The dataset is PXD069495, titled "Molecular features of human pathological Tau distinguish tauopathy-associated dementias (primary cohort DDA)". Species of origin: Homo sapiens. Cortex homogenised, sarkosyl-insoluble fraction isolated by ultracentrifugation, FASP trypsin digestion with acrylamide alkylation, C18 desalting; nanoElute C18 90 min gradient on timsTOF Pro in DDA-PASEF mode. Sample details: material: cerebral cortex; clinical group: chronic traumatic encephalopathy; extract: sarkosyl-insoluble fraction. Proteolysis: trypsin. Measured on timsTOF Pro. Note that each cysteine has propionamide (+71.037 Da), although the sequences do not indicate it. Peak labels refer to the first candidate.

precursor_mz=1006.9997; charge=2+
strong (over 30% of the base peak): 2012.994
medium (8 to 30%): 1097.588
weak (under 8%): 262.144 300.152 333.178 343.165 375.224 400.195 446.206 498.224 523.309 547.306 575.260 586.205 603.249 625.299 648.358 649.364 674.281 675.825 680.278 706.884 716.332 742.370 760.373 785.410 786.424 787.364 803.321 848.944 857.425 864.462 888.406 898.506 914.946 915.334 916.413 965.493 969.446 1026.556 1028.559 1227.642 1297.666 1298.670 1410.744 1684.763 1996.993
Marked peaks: 262.144 y2 | 375.224 y3 | 547.306 y5 | 648.358 y6 | 785.410 y7 | 898.506 y8 | 1026.556 y9 | 1097.588 y10 | 1297.666 y12 | 1410.744 y13 | 857.425 y15 2+ | 914.946 y16 2+ | 300.152 b3 | 603.249 b5 | 716.332 b6 | 787.364 b7 | 916.413 b8 | 969.446 b9-H2O | 888.406 a8 | 2012.994 p | 1298.670 y12 iso1
Candidates:
- ALDCELAEAQLHTTAIDK, confident
PTMs: only the fixed ones | Chemical formula: C85H141N23O31S | Calculated monoisotopic mass: 2011.9885 Da | Intensity explained: 77% | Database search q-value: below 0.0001 | Source protein: E3 ubiquitin-protein ligase UBR1 (UBR1, Q8IWV7) | Protein positions: 248-265 | Organism: Homo sapiens | Precursor neutral mass: 2011.985 Da | Stretches of unproven order: A1-L2, C4-E5, T14-A15, D17-K18